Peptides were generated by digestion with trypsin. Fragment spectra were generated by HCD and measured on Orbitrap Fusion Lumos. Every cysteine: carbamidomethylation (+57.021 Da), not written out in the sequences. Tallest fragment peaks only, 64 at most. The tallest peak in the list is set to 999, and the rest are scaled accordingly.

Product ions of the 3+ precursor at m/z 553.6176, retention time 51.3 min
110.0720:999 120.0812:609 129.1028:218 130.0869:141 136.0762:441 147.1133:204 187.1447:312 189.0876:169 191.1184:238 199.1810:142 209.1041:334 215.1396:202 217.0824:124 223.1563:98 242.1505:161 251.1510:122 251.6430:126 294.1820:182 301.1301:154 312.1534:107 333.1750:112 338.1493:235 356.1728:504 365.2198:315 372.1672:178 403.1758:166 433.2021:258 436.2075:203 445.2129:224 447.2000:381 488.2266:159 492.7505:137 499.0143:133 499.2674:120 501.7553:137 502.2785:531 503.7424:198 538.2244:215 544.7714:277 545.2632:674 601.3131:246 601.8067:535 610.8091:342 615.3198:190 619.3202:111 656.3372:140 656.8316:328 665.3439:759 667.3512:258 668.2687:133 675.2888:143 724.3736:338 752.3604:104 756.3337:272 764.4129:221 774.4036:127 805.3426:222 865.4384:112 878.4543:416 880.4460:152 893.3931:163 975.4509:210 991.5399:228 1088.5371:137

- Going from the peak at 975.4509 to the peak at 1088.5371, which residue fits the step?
  The spacing comes out at 113.0862. That corresponds to leucine or isoleucine (L/I), residue mass 113.0841.

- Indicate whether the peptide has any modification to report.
  No.

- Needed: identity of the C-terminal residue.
  That is arginine (R).

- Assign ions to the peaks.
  {"immonium H": 110.0720, "immonium F": 120.0812, "a2": 189.0876, "b2": 217.0824, "b3-H2O": 312.1534, "y6++": 403.1758, "y8++": 488.2266, "y9++": 544.7714, "y10++": 601.3131, "y11-H2O++": 656.3372, "y11-NH3++": 656.8316, "y11++": 665.3439, "y6": 805.3426, "y8": 975.4509, "y9": 1088.5371}

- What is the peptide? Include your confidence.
  - DTLQILGIHCFGER | confident
Likely co-fragmented peptide: FAHIDGDHLTLLNVYHAFK, 4+, precursor 553.54. Ions: y1 147.1133, y2 294.1820, b3 356.1728, y3 365.2198, y4 502.2785, b7 756.3337, y6 764.4129, y7 878.4543, b8 893.3931, y8 991.5399